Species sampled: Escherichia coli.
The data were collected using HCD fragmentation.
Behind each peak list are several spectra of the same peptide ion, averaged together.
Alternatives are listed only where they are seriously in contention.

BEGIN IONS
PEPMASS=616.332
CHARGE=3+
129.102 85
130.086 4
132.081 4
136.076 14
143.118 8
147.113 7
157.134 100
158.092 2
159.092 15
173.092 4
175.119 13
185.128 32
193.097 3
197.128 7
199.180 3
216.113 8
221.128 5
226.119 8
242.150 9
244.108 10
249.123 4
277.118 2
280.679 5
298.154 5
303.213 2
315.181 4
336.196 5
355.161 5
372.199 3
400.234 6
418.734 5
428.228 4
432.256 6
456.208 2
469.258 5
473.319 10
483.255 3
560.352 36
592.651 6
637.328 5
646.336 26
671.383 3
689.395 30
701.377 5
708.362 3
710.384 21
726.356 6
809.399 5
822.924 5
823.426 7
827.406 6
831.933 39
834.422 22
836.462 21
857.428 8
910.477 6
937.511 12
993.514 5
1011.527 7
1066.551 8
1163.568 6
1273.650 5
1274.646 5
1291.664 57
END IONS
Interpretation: ALGWKPQETFESGIRK
How sure: 99%
Theoretical neutral mass: 1845.9737 Da | Cleavages seen: 13 of 15 | Protein's organism: Escherichia coli
Fragment ions: y1 at 147.11 | y2 at 303.21 | y4 at 473.32 | y5 at 560.35 | y5 2+ at 280.68 | y6 at 689.40 | y7 at 836.46 | y7 2+ at 418.73 | y8 at 937.51 | y8 2+ at 469.26 | y9 at 1066.55 | y11 at 1291.66 | y11 2+ at 646.34 | y12 2+ at 710.38 | y14 2+ at 831.93 | y15 3+ at 592.65 | b2 at 185.13 | b3 at 242.15 | b4 at 428.23 | b8 at 910.48 | b9 at 1011.53 | y1-H2O at 129.10 | y1-NH3 at 130.09 | y6-H2O at 671.38 | y6-H2O 2+ at 336.20 | y11-H2O at 1273.65 | y11-NH3 at 1274.65 | y11-H2O 2+ at 637.33 | y12-H2O 2+ at 701.38 | y14-H2O 2+ at 822.92 | y14-NH3 2+ at 823.43 | b9-H2O at 993.51 | a2 at 157.13 | a4 at 400.23 | GW-CO internal at 216.11 | TF-CO internal at 221.13 | PQ internal at 226.12 | GW internal at 244.11 | TF internal at 249.12 | FE internal at 277.12 | WK internal at 315.18 | PQE internal at 355.16 | GWK internal at 372.20 | PQET internal at 456.21 | KPQE internal at 483.26 | Imm-W at 159.09